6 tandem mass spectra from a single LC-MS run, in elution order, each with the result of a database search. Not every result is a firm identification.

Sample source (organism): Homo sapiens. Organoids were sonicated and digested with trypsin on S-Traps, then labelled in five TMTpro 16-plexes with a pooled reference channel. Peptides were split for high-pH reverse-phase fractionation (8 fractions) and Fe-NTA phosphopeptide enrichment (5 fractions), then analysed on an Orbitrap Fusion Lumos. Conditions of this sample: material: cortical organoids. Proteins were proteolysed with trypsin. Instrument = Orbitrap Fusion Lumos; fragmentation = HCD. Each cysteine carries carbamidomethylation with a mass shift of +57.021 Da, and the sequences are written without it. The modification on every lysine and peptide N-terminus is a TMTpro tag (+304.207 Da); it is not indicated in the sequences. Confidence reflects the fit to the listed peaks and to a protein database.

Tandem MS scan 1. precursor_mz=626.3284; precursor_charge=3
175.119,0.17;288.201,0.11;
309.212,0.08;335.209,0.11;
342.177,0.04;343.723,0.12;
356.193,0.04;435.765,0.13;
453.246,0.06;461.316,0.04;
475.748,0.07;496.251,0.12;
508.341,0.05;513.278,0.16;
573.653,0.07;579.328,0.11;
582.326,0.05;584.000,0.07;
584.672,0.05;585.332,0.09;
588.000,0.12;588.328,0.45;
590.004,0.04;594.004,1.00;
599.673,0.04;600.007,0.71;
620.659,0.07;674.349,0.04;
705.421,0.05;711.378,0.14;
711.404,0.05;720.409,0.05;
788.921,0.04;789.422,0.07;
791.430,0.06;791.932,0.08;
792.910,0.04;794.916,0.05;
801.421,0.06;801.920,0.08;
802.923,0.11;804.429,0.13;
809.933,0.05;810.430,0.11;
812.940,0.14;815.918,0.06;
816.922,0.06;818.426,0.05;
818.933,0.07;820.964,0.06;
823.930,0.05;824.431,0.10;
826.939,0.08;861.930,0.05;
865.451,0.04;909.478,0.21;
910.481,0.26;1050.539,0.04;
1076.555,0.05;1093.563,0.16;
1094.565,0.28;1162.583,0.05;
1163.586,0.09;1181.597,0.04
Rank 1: RRS[+79.9663]PSPTPTPGPSR
Match probability: 0.99
Could also be: none close
Annotation:
175.119,0.17 <y1>;288.201,0.11 <unassigned>;
309.212,0.08 <b2²⁺>;335.209,0.11 <unassigned>;
342.177,0.04 <y3-NH3>;343.723,0.12 <b3-H3PO4²⁺>;
356.193,0.04 <y7²⁺>;435.765,0.13 <b5-H3PO4²⁺>;
453.246,0.06 <unassigned>;461.316,0.04 <b1>;
475.748,0.07 <b5-H2O²⁺>;496.251,0.12 <y5-NH3>;
508.341,0.05 <unassigned>;513.278,0.16 <y5>;
573.653,0.07 <unassigned>;579.328,0.11 <unassigned>;
582.326,0.05 <unassigned>;584.000,0.07 <unassigned>;
584.672,0.05 <unassigned>;585.332,0.09 <unassigned>;
588.000,0.12 <unassigned>;588.328,0.45 <unassigned>;
590.004,0.04 <unassigned>;594.004,1.00 <unassigned>;
599.673,0.04 <unassigned>;600.007,0.71 <unassigned>;
620.659,0.07 <p-NH3³⁺>;674.349,0.04 <unassigned>;
705.421,0.05 <unassigned>;711.378,0.14 <y7>;
711.404,0.05 <unassigned>;720.409,0.05 <unassigned>;
788.921,0.04 <unassigned>;789.422,0.07 <unassigned>;
791.430,0.06 <unassigned>;791.932,0.08 <unassigned>;
792.910,0.04 <unassigned>;794.916,0.05 <unassigned>;
801.421,0.06 <unassigned>;801.920,0.08 <unassigned>;
802.923,0.11 <unassigned>;804.429,0.13 <unassigned>;
809.933,0.05 <unassigned>;810.430,0.11 <unassigned>;
812.940,0.14 <unassigned>;815.918,0.06 <unassigned>;
816.922,0.06 <unassigned>;818.426,0.05 <unassigned>;
818.933,0.07 <unassigned>;820.964,0.06 <unassigned>;
823.930,0.05 <unassigned>;824.431,0.10 <unassigned>;
826.939,0.08 <unassigned>;861.930,0.05 <unassigned>;
865.451,0.04 <unassigned>;909.478,0.21 <y9>;
910.481,0.26 <unassigned>;1050.539,0.04 <unassigned>;
1076.555,0.05 <unassigned>;1093.563,0.16 <y11>;
1094.565,0.28 <unassigned>;1162.583,0.05 <y12-H3PO4>;
1163.586,0.09 <unassigned>;1181.597,0.04 <unassigned>

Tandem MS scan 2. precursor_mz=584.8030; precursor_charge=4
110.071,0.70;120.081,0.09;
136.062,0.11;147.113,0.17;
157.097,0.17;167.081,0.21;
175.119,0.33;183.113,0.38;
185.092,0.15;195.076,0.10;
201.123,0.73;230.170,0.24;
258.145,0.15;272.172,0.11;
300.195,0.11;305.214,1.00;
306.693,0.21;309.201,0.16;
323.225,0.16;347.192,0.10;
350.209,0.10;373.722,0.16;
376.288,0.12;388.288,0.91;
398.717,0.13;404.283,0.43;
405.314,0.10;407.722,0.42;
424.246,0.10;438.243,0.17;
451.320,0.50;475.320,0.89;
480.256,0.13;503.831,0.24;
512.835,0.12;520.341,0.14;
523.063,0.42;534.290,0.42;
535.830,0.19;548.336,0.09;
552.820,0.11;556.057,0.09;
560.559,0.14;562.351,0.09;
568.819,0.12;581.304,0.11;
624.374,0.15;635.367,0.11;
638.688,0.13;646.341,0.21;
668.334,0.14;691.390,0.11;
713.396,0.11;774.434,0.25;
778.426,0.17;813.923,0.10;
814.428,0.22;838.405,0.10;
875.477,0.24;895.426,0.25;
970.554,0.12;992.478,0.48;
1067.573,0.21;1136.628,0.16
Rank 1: VAHSDKPGST[+79.9663]STASFR
Match probability: 0.55
Could also be: VAHSDKPGS[+79.9663]TSTASFR - 0.40
The doubt is over which residue is modified.
Annotation, taking the likeliest candidate:
110.071,0.70 <immonium H>;120.081,0.09 <immonium F>;
136.062,0.11 <unassigned>;147.113,0.17 <unassigned>;
157.097,0.17 <unassigned>;167.081,0.21 <unassigned>;
175.119,0.33 <y1>;183.113,0.38 <unassigned>;
185.092,0.15 <unassigned>;195.076,0.10 <unassigned>;
201.123,0.73 <unassigned>;230.170,0.24 <unassigned>;
258.145,0.15 <unassigned>;272.172,0.11 <unassigned>;
300.195,0.11 <unassigned>;305.214,1.00 <tag ion>;
306.693,0.21 <b3²⁺>;309.201,0.16 <unassigned>;
323.225,0.16 <unassigned>;347.192,0.10 <unassigned>;
350.209,0.10 <b4²⁺>;373.722,0.16 <unassigned>;
376.288,0.12 <a1>;388.288,0.91 <unassigned>;
398.717,0.13 <b5-H2O²⁺>;404.283,0.43 <b1>;
405.314,0.10 <unassigned>;407.722,0.42 <b5²⁺>;
424.246,0.10 <unassigned>;438.243,0.17 <unassigned>;
451.320,0.50 <unassigned>;475.320,0.89 <b2>;
480.256,0.13 <y4>;503.831,0.24 <unassigned>;
512.835,0.12 <unassigned>;520.341,0.14 <unassigned>;
523.063,0.42 <unassigned>;534.290,0.42 <unassigned>;
535.830,0.19 <unassigned>;548.336,0.09 <unassigned>;
552.820,0.11 <unassigned>;556.057,0.09 <unassigned>;
560.559,0.14 <unassigned>;562.351,0.09 <unassigned>;
568.819,0.12 <unassigned>;581.304,0.11 <y5>;
624.374,0.15 <unassigned>;635.367,0.11 <internal SDK>;
638.688,0.13 <unassigned>;646.341,0.21 <unassigned>;
668.334,0.14 <y6>;691.390,0.11 <unassigned>;
713.396,0.11 <unassigned>;774.434,0.25 <unassigned>;
778.426,0.17 <unassigned>;813.923,0.10 <y13-H3PO4²⁺>;
814.428,0.22 <unassigned>;838.405,0.10 <y8-H3PO4>;
875.477,0.24 <unassigned>;895.426,0.25 <y9-H3PO4>;
970.554,0.12 <unassigned>;992.478,0.48 <y10-H3PO4>;
1067.573,0.21 <unassigned>;1136.628,0.16 <unassigned>

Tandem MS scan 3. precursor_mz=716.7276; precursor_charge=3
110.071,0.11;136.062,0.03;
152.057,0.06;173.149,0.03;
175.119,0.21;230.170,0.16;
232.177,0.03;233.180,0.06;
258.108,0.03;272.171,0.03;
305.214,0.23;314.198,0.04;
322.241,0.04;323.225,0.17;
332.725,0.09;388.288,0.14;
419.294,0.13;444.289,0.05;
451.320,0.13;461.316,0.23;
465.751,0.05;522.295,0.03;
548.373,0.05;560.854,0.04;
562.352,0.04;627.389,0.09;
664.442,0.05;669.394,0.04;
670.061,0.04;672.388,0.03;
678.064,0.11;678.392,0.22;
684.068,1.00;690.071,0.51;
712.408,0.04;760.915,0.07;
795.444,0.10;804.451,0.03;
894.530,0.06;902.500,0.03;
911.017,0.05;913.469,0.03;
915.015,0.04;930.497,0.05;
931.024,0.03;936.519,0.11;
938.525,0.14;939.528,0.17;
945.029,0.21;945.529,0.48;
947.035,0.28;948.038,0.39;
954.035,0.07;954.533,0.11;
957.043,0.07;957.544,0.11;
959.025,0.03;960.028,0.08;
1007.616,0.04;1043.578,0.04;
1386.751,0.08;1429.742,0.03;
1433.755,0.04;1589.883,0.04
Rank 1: RPS[+79.9663]SSEIITEGKR
Match probability: 0.98
Could also be: none close
Annotation:
110.071,0.11 <unassigned>;136.062,0.03 <unassigned>;
152.057,0.06 <unassigned>;173.149,0.03 <unassigned>;
175.119,0.21 <y1>;230.170,0.16 <unassigned>;
232.177,0.03 <unassigned>;233.180,0.06 <unassigned>;
258.108,0.03 <unassigned>;272.171,0.03 <unassigned>;
305.214,0.23 <tag ion>;314.198,0.04 <b3-H3PO4²⁺>;
322.241,0.04 <unassigned>;323.225,0.17 <unassigned>;
332.725,0.09 <y3²⁺>;388.288,0.14 <unassigned>;
419.294,0.13 <unassigned>;444.289,0.05 <unassigned>;
451.320,0.13 <unassigned>;461.316,0.23 <b1>;
465.751,0.05 <b6-H3PO4²⁺>;522.295,0.03 <b7-H3PO4²⁺>;
548.373,0.05 <unassigned>;560.854,0.04 <y7²⁺>;
562.352,0.04 <unassigned>;627.389,0.09 <b3-H3PO4>;
664.442,0.05 <y3>;669.394,0.04 <unassigned>;
670.061,0.04 <unassigned>;672.388,0.03 <unassigned>;
678.064,0.11 <unassigned>;678.392,0.22 <unassigned>;
684.068,1.00 <p-H3PO4³⁺>;690.071,0.51 <unassigned>;
712.408,0.04 <y10²⁺>;760.915,0.07 <unassigned>;
795.444,0.10 <y12-H3PO4²⁺>;804.451,0.03 <unassigned>;
894.530,0.06 <y5>;902.500,0.03 <unassigned>;
911.017,0.05 <unassigned>;913.469,0.03 <unassigned>;
915.015,0.04 <unassigned>;930.497,0.05 <b6-H3PO4>;
931.024,0.03 <unassigned>;936.519,0.11 <unassigned>;
938.525,0.14 <unassigned>;939.528,0.17 <unassigned>;
945.029,0.21 <unassigned>;945.529,0.48 <unassigned>;
947.035,0.28 <unassigned>;948.038,0.39 <unassigned>;
954.035,0.07 <unassigned>;954.533,0.11 <unassigned>;
957.043,0.07 <unassigned>;957.544,0.11 <unassigned>;
959.025,0.03 <unassigned>;960.028,0.08 <unassigned>;
1007.616,0.04 <y6>;1043.578,0.04 <b7-H3PO4>;
1386.751,0.08 <b10-H3PO4>;1429.742,0.03 <unassigned>;
1433.755,0.04 <unassigned>;1589.883,0.04 <y12-H3PO4>

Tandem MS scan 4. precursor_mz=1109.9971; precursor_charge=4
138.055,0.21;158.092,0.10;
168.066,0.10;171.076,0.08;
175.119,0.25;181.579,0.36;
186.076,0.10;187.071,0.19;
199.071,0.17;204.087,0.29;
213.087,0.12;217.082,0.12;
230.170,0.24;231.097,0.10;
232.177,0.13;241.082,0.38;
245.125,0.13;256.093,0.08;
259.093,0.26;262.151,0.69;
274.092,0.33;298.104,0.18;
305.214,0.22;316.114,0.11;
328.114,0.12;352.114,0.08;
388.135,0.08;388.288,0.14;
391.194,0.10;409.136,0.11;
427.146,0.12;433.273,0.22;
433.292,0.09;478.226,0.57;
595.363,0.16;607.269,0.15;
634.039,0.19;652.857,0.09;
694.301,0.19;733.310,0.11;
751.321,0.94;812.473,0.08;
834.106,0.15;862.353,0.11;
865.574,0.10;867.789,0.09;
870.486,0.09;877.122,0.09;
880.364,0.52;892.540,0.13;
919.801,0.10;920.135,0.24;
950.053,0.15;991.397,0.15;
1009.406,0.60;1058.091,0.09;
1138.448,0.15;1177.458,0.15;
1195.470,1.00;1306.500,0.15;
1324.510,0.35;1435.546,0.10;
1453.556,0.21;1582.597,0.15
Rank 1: QKIEKEDDSEGEES[+79.9663]EEEEEGEEEGSESESR
Match probability: 0.90
Could also be: QKIEKEDDS[+79.9663]EGEESEEEEEGEEEGSESESR - 0.10
The doubt is over which residue is modified.
Annotation, taking the likeliest candidate:
138.055,0.21 <unassigned>;158.092,0.10 <y1-NH3>;
168.066,0.10 <unassigned>;171.076,0.08 <unassigned>;
175.119,0.25 <y1>;181.579,0.36 <unassigned>;
186.076,0.10 <unassigned>;187.071,0.19 <internal EG>;
199.071,0.17 <internal SE-H2O>;204.087,0.29 <unassigned>;
213.087,0.12 <unassigned>;217.082,0.12 <internal SE>;
230.170,0.24 <unassigned>;231.097,0.10 <internal EE-CO>;
232.177,0.13 <unassigned>;241.082,0.38 <internal EE-H2O>;
245.125,0.13 <y2-NH3>;256.093,0.08 <unassigned>;
259.093,0.26 <internal EE>;262.151,0.69 <y2>;
274.092,0.33 <unassigned>;298.104,0.18 <internal EGE-H2O>;
305.214,0.22 <tag ion>;316.114,0.11 <internal EGE>;
328.114,0.12 <unassigned>;352.114,0.08 <unassigned>;
388.135,0.08 <internal EEE>;388.288,0.14 <unassigned>;
391.194,0.10 <y3>;409.136,0.11 <unassigned>;
427.146,0.12 <unassigned>;433.273,0.22 <b1>;
433.292,0.09 <b2²⁺>;478.226,0.57 <y4>;
595.363,0.16 <b7³⁺>;607.269,0.15 <y5>;
634.039,0.19 <unassigned>;652.857,0.09 <unassigned>;
694.301,0.19 <y6>;733.310,0.11 <y7-H2O>;
751.321,0.94 <y7>;812.473,0.08 <unassigned>;
834.106,0.15 <unassigned>;862.353,0.11 <y8-H2O>;
865.574,0.10 <b2>;867.789,0.09 <unassigned>;
870.486,0.09 <unassigned>;877.122,0.09 <unassigned>;
880.364,0.52 <y8>;892.540,0.13 <b7²⁺>;
919.801,0.10 <unassigned>;920.135,0.24 <unassigned>;
950.053,0.15 <b8²⁺>;991.397,0.15 <y9-H2O>;
1009.406,0.60 <y9>;1058.091,0.09 <b10²⁺>;
1138.448,0.15 <y10>;1177.458,0.15 <y11-H2O>;
1195.470,1.00 <y11>;1306.500,0.15 <y12-H2O>;
1324.510,0.35 <y12>;1435.546,0.10 <y13-H2O>;
1453.556,0.21 <y13>;1582.597,0.15 <y14>

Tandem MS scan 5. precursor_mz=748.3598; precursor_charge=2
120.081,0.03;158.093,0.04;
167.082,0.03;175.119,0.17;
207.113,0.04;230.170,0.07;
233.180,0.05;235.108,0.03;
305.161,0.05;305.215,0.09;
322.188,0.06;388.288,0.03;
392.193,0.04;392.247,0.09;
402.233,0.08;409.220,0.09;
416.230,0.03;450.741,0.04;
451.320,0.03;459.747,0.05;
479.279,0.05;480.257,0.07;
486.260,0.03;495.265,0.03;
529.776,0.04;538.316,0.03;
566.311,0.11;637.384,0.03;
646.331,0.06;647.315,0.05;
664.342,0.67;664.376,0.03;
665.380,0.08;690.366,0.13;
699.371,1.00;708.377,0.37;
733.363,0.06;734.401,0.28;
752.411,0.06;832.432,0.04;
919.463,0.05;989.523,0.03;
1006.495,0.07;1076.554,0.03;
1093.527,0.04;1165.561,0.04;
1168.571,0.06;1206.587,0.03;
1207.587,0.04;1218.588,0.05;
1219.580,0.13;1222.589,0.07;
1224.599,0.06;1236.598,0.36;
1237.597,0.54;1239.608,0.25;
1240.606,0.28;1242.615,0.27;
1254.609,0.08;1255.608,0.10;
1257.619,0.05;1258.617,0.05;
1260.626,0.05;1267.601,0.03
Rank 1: SSSVS[+79.9663]PSASFR
Match probability: 0.99
Could also be: none close
Annotation:
120.081,0.03 <immonium F>;158.093,0.04 <y1-NH3>;
167.082,0.03 <unassigned>;175.119,0.17 <y1>;
207.113,0.04 <internal SF-CO>;230.170,0.07 <unassigned>;
233.180,0.05 <unassigned>;235.108,0.03 <internal SF>;
305.161,0.05 <y2-NH3>;305.215,0.09 <tag ion>;
322.188,0.06 <y2>;388.288,0.03 <unassigned>;
392.193,0.04 <y3-NH3>;392.247,0.09 <b1>;
402.233,0.08 <unassigned>;409.220,0.09 <y3>;
416.230,0.03 <unassigned>;450.741,0.04 <unassigned>;
451.320,0.03 <unassigned>;459.747,0.05 <unassigned>;
479.279,0.05 <b2>;480.257,0.07 <y4>;
486.260,0.03 <unassigned>;495.265,0.03 <unassigned>;
529.776,0.04 <unassigned>;538.316,0.03 <a3>;
566.311,0.11 <b3>;637.384,0.03 <a4>;
646.331,0.06 <y6-H2O>;647.315,0.05 <y6-NH3>;
664.342,0.67 <y6>;664.376,0.03 <unassigned>;
665.380,0.08 <b4>;690.366,0.13 <unassigned>;
699.371,1.00 <p-H3PO4²⁺>;708.377,0.37 <unassigned>;
733.363,0.06 <y7-H3PO4>;734.401,0.28 <b5-H3PO4>;
752.411,0.06 <unassigned>;832.432,0.04 <y8-H3PO4>;
919.463,0.05 <y9-H3PO4>;989.523,0.03 <b8-H3PO4>;
1006.495,0.07 <y10-H3PO4>;1076.554,0.03 <b9-H3PO4>;
1093.527,0.04 <unassigned>;1165.561,0.04 <unassigned>;
1168.571,0.06 <unassigned>;1206.587,0.03 <unassigned>;
1207.587,0.04 <unassigned>;1218.588,0.05 <unassigned>;
1219.580,0.13 <unassigned>;1222.589,0.07 <unassigned>;
1224.599,0.06 <unassigned>;1236.598,0.36 <unassigned>;
1237.597,0.54 <unassigned>;1239.608,0.25 <unassigned>;
1240.606,0.28 <unassigned>;1242.615,0.27 <unassigned>;
1254.609,0.08 <unassigned>;1255.608,0.10 <unassigned>;
1257.619,0.05 <unassigned>;1258.617,0.05 <unassigned>;
1260.626,0.05 <unassigned>;1267.601,0.03 <unassigned>

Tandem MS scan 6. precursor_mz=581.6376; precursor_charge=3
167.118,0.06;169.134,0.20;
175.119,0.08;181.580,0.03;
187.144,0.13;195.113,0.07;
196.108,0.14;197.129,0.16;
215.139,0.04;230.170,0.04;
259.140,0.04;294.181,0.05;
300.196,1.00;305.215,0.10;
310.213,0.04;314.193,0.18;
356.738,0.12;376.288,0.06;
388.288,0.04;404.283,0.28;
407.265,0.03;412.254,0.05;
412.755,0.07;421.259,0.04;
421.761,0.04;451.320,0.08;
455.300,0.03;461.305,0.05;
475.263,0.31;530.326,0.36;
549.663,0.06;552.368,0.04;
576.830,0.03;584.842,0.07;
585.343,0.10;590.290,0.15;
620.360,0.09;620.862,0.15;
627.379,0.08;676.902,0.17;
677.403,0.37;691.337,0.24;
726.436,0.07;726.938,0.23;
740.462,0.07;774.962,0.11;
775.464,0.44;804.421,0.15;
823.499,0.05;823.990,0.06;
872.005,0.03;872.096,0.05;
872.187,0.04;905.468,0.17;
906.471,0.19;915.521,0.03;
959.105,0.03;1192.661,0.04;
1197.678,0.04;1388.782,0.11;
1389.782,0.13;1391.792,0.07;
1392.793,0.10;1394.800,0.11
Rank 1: VGS[+79.9663]PLTLTDAQTR
Match probability: 0.99
Could also be: none close
Annotation:
167.118,0.06 <unassigned>;169.134,0.20 <unassigned>;
175.119,0.08 <y1>;181.580,0.03 <unassigned>;
187.144,0.13 <unassigned>;195.113,0.07 <unassigned>;
196.108,0.14 <unassigned>;197.129,0.16 <unassigned>;
215.139,0.04 <unassigned>;230.170,0.04 <unassigned>;
259.140,0.04 <y2-NH3>;294.181,0.05 <unassigned>;
300.196,1.00 <unassigned>;305.215,0.10 <tag ion>;
310.213,0.04 <unassigned>;314.193,0.18 <unassigned>;
356.738,0.12 <unassigned>;376.288,0.06 <a1>;
388.288,0.04 <unassigned>;404.283,0.28 <b1>;
407.265,0.03 <unassigned>;412.254,0.05 <unassigned>;
412.755,0.07 <unassigned>;421.259,0.04 <unassigned>;
421.761,0.04 <unassigned>;451.320,0.08 <unassigned>;
455.300,0.03 <unassigned>;461.305,0.05 <b2>;
475.263,0.31 <y4>;530.326,0.36 <b3-H3PO4>;
549.663,0.06 <unassigned>;552.368,0.04 <unassigned>;
576.830,0.03 <unassigned>;584.842,0.07 <unassigned>;
585.343,0.10 <unassigned>;590.290,0.15 <y5>;
620.360,0.09 <unassigned>;620.862,0.15 <unassigned>;
627.379,0.08 <b4-H3PO4>;676.902,0.17 <unassigned>;
677.403,0.37 <unassigned>;691.337,0.24 <y6>;
726.436,0.07 <unassigned>;726.938,0.23 <unassigned>;
740.462,0.07 <b5-H3PO4>;774.962,0.11 <unassigned>;
775.464,0.44 <unassigned>;804.421,0.15 <y7>;
823.499,0.05 <unassigned>;823.990,0.06 <unassigned>;
872.005,0.03 <unassigned>;872.096,0.05 <unassigned>;
872.187,0.04 <unassigned>;905.468,0.17 <y8>;
906.471,0.19 <y8+i>;915.521,0.03 <unassigned>;
959.105,0.03 <unassigned>;1192.661,0.04 <unassigned>;
1197.678,0.04 <unassigned>;1388.782,0.11 <unassigned>;
1389.782,0.13 <unassigned>;1391.792,0.07 <unassigned>;
1392.793,0.10 <unassigned>;1394.800,0.11 <unassigned>